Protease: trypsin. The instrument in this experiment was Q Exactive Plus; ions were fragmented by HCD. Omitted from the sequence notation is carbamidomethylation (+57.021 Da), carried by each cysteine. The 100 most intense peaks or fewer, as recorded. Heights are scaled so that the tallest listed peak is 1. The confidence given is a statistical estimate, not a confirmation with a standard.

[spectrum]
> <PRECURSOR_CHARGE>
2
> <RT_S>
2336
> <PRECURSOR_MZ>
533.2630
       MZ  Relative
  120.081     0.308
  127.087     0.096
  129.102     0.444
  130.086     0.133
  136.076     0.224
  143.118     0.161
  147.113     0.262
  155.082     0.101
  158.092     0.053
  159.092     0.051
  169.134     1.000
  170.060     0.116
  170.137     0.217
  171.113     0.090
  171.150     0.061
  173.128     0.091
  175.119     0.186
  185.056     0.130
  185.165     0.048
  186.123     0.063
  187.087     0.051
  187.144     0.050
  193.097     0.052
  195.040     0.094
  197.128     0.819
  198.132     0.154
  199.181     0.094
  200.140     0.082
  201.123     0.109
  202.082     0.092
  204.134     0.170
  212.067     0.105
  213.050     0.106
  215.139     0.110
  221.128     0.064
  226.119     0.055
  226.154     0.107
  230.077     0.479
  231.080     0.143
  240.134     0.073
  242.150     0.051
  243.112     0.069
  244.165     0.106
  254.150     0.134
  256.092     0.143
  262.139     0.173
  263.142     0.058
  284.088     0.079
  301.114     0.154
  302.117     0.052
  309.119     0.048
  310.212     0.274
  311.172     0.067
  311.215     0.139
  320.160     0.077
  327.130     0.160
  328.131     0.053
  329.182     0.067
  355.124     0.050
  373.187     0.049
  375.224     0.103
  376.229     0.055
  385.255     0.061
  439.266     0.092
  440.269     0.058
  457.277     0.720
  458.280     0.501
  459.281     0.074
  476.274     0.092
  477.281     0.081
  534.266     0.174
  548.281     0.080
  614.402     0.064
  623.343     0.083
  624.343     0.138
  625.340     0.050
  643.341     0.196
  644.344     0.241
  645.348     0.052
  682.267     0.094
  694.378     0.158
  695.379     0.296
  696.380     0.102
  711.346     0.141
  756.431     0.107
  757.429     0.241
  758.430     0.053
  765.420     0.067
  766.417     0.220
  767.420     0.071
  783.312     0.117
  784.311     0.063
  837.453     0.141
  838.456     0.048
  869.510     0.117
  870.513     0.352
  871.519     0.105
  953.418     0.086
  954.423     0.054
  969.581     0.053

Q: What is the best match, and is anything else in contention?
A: DNAAAFTLDK
ID confidence: 0.99

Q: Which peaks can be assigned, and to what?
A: imm(F) at 120.081, y1-H2O at 129.102, y1-NH3 at 130.086, y1 at 147.113, a2 at 202.082, b2-H2O at 212.067, b2-NH3 at 213.050, b2 at 230.077, b2 M+1 at 231.080, y2 at 262.139, y2 M+1 at 263.142, b3-NH3 at 284.088, b3 at 301.114, b3 M+1 at 302.117, b4-NH3 at 355.124, y3 at 375.224, y3 M+1 at 376.229, y4 at 476.274, y5 at 623.343, y6 at 694.378, y7 at 765.420

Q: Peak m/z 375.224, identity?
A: The peak at m/z 375.224 is y3: the last 3 residues (LDK), charge 1+.

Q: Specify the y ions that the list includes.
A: y1, y2, y3, y4, y5, y6 and y7.